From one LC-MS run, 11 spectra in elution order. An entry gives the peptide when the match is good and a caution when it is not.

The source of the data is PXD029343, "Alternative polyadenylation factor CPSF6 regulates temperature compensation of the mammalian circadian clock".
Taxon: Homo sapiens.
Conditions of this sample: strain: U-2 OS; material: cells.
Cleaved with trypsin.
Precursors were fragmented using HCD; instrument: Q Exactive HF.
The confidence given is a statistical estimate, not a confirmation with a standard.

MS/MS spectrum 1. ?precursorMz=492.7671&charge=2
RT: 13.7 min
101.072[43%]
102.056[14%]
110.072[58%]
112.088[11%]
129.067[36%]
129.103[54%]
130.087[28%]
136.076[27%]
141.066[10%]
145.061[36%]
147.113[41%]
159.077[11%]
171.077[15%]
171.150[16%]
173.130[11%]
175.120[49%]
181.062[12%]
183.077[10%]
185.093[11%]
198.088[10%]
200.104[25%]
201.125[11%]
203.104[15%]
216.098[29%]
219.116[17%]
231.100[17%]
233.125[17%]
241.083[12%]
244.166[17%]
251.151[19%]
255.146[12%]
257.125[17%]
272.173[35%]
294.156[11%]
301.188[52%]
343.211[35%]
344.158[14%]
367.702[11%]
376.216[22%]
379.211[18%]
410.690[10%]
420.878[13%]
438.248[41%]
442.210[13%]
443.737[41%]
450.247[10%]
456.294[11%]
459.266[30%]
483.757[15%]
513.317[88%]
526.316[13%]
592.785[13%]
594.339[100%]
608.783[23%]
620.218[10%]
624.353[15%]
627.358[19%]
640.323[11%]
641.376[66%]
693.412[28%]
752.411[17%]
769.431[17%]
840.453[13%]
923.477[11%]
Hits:
1) SGAQQGLAPR (99%)
Modified residues: none
Intensity explained: 34%
Peak annotations:
  101.072 immonium Q
  112.088 immonium R-17
  145.061 b2
  175.120 y1
  198.088 b3-18
  216.098 b3
  255.146 y2-17
  257.125 internal GAQ
  272.173 y2
  343.211 y3
  344.158 b4
  456.294 y4
  483.757 prec-18^2+
  513.317 y5
  624.353 y6-17
  641.376 y6
  752.411 y7-17
  769.431 y7

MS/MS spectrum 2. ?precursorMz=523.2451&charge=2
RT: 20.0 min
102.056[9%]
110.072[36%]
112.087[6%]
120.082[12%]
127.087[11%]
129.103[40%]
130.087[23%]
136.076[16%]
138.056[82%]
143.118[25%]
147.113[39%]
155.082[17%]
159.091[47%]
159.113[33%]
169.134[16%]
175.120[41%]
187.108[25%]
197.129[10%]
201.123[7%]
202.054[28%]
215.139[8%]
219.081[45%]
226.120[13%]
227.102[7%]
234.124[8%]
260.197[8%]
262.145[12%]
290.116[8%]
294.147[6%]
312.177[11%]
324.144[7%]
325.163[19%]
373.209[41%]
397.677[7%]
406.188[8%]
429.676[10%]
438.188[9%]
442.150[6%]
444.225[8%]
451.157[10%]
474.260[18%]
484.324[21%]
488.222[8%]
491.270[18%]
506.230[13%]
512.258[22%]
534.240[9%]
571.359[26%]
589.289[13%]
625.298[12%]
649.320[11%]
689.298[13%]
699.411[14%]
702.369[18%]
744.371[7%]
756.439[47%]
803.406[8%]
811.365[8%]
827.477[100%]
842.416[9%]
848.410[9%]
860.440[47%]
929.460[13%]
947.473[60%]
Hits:
1) GLWHEEM(ox)K (99%)
Modified residues: oxidation on M7
Intensity explained: 21%
Peak annotations:
  102.056 immonium E
  110.072 immonium H
  129.103 y1-18
  130.087 y1-17
  143.118 a2
  147.113 y1
  159.091 immonium W
  294.147 y2
  406.188 y6-64^2+
  429.676 y6-17^2+
  438.188 y6^2+
  625.298 y5-64
  689.298 y5

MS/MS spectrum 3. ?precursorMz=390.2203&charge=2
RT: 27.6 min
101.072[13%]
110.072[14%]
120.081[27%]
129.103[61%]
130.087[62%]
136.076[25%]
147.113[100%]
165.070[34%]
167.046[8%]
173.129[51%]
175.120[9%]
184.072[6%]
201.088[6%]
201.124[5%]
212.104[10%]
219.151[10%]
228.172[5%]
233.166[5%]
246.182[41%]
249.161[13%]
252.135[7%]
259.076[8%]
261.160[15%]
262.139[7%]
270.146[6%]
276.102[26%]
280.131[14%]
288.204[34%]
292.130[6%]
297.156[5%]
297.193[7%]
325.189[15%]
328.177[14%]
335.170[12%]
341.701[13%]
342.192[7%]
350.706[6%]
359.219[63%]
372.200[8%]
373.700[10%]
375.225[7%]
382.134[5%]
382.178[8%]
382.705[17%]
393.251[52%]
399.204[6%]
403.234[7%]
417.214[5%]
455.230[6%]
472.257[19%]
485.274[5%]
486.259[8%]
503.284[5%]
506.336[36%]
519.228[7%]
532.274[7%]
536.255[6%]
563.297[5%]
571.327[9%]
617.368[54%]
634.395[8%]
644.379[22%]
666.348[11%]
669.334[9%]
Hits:
1) TAPSYIK (30%)
2) DSALFVK (25%)
Another sequence also explains some of the peaks.
Peak annotations (first sequence):
  129.103 y1-18
  130.087 y1-17
  136.076 immonium Y
  147.113 y1
  252.135 b3-18
  270.146 b3

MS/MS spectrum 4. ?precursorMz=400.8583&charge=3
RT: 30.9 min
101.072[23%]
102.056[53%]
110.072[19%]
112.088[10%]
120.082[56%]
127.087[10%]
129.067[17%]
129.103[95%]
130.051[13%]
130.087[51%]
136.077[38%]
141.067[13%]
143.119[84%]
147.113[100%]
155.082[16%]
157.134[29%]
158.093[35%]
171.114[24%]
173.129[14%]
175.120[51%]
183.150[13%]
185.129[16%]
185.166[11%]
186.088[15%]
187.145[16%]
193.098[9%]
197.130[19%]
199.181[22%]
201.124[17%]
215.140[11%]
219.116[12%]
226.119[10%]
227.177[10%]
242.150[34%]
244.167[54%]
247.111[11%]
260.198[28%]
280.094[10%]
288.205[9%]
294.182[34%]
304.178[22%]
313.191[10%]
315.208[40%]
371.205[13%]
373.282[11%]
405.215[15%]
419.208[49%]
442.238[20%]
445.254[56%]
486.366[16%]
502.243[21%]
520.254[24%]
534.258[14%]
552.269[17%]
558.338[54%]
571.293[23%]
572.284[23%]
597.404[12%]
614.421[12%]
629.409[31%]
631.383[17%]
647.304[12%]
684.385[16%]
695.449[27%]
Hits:
1) RFDTEEEFK (99%)
Modified residues: none
Intensity explained: 34%
Peak annotations:
  102.056 immonium E
  112.088 immonium R-17
  120.082 immonium F
  129.103 y1-18
  130.087 y1-17
  147.113 y1
  294.182 y2
  304.178 b2
  405.215 y3-18
  419.208 b3
  502.243 b4-18
  520.254 b4
  534.258 y4-18
  552.269 y4

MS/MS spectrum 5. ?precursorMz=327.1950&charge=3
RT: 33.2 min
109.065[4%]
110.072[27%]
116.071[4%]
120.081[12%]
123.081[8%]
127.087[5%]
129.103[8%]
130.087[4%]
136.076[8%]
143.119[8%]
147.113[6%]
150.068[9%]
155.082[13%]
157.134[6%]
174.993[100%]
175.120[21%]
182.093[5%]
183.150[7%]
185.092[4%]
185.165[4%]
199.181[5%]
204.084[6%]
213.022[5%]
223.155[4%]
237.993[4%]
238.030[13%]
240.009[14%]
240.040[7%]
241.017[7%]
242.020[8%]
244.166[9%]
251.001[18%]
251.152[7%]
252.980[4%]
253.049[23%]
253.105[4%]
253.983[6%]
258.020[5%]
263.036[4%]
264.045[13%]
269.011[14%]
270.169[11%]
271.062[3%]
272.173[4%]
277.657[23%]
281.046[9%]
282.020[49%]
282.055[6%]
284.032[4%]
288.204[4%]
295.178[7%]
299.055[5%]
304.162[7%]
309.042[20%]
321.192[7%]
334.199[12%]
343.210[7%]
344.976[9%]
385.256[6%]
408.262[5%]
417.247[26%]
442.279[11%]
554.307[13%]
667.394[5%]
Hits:
1) QAILHLER (99%)
Modified residues: none
Intensity explained: 23%
Peak annotations:
  110.072 immonium H
  175.120 y1
  182.093 b2-18
  277.657 y4^2+
  295.178 b3-18
  304.162 y2
  321.192 prec-18^3+
  334.199 y5^2+
  408.262 b4-18
  417.247 y3
  554.307 y4
  667.394 y5

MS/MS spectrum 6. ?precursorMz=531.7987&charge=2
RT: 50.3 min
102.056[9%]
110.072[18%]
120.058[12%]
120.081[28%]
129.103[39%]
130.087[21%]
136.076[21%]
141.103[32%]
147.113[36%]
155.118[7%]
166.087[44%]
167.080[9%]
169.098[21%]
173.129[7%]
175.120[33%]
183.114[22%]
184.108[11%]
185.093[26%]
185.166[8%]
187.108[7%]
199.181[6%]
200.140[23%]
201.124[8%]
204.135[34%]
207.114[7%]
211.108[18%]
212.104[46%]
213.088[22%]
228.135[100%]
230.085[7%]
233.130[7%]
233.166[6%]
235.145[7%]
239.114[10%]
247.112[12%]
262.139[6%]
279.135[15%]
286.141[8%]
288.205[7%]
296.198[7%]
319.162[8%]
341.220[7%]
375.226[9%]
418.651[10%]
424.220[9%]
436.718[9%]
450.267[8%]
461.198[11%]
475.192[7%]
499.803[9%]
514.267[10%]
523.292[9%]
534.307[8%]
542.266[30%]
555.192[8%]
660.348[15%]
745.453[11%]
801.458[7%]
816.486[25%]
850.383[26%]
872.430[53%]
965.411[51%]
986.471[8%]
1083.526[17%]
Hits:
1) VM(ox)AGSLLLDK (90%)
Modified residues: oxidation on M2
Intensity explained: 18%
Peak annotations:
  129.103 y1-18
  130.087 y1-17
  147.113 y1
  183.114 b2-64
  247.112 b2
  262.139 y2
  375.226 y3
  499.803 prec-64^2+
  745.453 y7
  801.458 b8
  816.486 y8
Further peaks fit a co-eluting peptide: INLPAPNPDHVGGYK (3+, m/z 531.28): b2 228.135, b3 341.220, y4 424.220, y5 523.292, y6 660.348, y8 872.430, y9 986.471, y10 1083.526

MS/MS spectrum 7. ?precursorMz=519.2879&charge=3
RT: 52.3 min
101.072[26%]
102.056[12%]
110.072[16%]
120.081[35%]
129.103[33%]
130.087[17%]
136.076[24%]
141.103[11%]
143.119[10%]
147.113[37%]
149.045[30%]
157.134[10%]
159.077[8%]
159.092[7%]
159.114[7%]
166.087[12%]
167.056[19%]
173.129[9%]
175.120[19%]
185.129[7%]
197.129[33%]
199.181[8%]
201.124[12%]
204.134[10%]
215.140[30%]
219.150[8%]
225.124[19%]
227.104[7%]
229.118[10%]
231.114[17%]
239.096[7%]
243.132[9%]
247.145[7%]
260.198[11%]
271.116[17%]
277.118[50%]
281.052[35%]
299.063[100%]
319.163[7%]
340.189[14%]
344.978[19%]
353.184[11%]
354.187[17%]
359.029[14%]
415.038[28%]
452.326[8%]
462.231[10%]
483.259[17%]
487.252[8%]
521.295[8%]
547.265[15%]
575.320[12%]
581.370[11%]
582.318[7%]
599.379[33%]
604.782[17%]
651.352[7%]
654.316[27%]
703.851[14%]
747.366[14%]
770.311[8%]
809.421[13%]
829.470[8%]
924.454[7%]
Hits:
1) KPLLEM(ox)NDPELLK (90%)
Modified residues: oxidation on M6
Intensity explained: 15%
Peak annotations:
  102.056 immonium E
  129.103 y1-18
  130.087 y1-17
  147.113 y1
  260.198 y2
  452.326 b4
  581.370 b5
  599.379 y5

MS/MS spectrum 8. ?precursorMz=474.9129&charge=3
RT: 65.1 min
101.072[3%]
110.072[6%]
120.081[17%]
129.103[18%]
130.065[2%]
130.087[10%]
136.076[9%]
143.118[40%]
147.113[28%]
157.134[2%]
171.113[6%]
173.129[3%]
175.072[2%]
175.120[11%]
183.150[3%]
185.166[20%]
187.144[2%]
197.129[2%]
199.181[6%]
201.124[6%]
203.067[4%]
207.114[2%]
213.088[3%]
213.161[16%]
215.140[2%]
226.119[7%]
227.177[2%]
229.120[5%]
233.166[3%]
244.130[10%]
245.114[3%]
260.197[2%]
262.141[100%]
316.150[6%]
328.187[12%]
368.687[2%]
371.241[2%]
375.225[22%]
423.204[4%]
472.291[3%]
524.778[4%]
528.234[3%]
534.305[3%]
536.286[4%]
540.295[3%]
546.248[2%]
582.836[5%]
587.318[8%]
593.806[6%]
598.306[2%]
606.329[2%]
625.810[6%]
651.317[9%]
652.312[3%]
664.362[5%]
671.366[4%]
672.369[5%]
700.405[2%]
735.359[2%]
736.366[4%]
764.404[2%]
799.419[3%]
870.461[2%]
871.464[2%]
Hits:
1) LSDETLIDIM(ox)TR (90%)
Modified residues: oxidation on M10
Intensity explained: 13%
Peak annotations:
  173.129 a2
  175.120 y1
  201.124 b2
  316.150 b3
  423.204 y3
  472.291 y4-64
  528.234 b5-18
  536.286 y4
  546.248 b5
  587.318 y5-64
  651.317 y5
  700.405 y6-64
  764.404 y6

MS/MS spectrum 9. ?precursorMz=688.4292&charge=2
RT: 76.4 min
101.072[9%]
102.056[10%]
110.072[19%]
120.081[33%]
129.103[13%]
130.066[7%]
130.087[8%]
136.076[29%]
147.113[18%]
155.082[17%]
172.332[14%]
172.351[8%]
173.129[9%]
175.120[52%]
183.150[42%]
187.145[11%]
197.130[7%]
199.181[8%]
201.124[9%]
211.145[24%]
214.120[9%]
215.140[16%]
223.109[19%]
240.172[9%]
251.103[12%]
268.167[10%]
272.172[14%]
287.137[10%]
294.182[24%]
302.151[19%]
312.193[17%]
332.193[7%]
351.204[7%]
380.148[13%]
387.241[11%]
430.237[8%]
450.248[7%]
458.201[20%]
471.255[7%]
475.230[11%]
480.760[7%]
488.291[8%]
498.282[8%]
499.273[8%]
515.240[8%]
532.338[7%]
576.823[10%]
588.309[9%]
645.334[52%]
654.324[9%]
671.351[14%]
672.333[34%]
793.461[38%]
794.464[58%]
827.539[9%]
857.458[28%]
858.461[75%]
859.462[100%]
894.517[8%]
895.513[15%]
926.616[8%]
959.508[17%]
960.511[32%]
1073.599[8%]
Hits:
1) VNVHVLGVLLGQK (90%)
Modified residues: none
Intensity explained: 10%
Peak annotations:
  101.072 immonium Q
  110.072 immonium H
  129.103 y1-18
  130.087 y1-17
  147.113 y1
  214.120 b2
  332.193 y3
  450.248 b4
  532.338 y10^2+
  827.539 y8
  926.616 y9

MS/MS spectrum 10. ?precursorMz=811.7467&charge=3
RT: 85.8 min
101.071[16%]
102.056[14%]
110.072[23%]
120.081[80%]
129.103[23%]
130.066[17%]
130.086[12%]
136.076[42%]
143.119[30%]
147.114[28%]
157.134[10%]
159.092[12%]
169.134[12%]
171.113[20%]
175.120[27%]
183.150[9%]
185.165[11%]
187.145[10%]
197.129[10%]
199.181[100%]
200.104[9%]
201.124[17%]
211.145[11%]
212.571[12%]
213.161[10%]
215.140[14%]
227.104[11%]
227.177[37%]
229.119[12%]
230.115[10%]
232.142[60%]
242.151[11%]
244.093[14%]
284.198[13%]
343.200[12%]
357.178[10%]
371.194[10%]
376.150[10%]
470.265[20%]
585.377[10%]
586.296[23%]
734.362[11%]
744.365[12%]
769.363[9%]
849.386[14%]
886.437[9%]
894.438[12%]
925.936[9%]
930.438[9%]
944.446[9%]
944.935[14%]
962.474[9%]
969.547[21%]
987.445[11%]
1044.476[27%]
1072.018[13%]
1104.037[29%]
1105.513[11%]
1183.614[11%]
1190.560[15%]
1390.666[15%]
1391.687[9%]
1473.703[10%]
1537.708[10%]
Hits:
1) ILGADLDVVM(ox)SLNNLDEESNKK (99%)
Modified residues: oxidation on M10
Intensity explained: 37%
Peak annotations:
  102.056 immonium E
  129.103 y1-18
  130.086 y1-17
  147.114 y1
  199.181 a2
  227.177 b2
  242.151 internal LGA
  244.093 internal GAD
  284.198 b3
  470.265 b5
  734.362 y6
  769.363 y13^2+
  849.386 y7
  925.936 y16^2+
  962.474 y8
  1072.018 y20-64^2+
  1104.037 y20^2+
  1190.560 y10
  1390.666 y12
  1473.703 y13-64
  1537.708 y13

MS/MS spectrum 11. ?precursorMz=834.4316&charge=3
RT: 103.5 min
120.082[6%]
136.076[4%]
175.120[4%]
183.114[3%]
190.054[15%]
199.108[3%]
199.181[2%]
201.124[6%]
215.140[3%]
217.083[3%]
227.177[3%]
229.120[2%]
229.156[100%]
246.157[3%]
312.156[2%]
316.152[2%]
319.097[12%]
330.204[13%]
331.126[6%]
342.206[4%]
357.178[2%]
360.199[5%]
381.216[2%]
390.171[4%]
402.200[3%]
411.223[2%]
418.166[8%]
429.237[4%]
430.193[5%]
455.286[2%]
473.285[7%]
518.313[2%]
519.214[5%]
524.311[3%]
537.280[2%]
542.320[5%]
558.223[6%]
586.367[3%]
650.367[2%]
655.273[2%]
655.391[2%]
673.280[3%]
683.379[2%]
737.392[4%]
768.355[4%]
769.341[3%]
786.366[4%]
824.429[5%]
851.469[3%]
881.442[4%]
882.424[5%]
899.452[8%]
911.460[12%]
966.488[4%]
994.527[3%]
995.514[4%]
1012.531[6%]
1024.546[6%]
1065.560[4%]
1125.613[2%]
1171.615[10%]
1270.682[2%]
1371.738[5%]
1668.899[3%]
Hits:
1) (ac)-M(ox)EVTGVSAPTVTVFISSSLNTFR (99%)
Modified residues: acetylation on the N-terminus and oxidation on M1
Intensity explained: 32%
Peak annotations:
  120.082 immonium F
  175.120 y1
  190.054 b1
  319.097 b2
  357.178 internal SAPT
  360.199 y6-18^2+
  390.171 a3
  402.200 internal SSLN
  418.166 b3
  519.214 b4
  537.280 y4
  558.223 b5-18
  650.367 y5
  737.392 y6
  824.429 y7
  911.460 y8
  1024.546 y9
  1171.615 y10
  1270.682 y11
  1371.738 y12
  1668.899 y15